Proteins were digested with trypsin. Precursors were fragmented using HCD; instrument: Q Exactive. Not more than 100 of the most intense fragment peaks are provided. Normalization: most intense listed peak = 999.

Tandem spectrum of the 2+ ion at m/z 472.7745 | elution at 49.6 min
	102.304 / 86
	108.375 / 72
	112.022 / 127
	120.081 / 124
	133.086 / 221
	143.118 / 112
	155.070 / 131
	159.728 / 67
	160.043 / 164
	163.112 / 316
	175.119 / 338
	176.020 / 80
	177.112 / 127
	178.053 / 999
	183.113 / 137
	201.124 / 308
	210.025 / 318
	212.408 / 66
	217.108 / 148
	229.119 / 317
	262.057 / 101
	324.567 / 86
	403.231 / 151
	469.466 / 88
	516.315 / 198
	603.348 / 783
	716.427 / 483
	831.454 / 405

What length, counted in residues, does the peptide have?
Number of residues: 8.

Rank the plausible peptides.
LDISIIDR [0.99]

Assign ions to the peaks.
y5 603.348
y6 716.427
y7 831.454
y1 175.119
b2 229.119
a2 201.124
y4 516.315
y3 403.231

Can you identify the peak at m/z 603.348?
mz=603.348; ion=y5; description=the last 5 residues (SIIDR), charge 1+

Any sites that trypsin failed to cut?
No.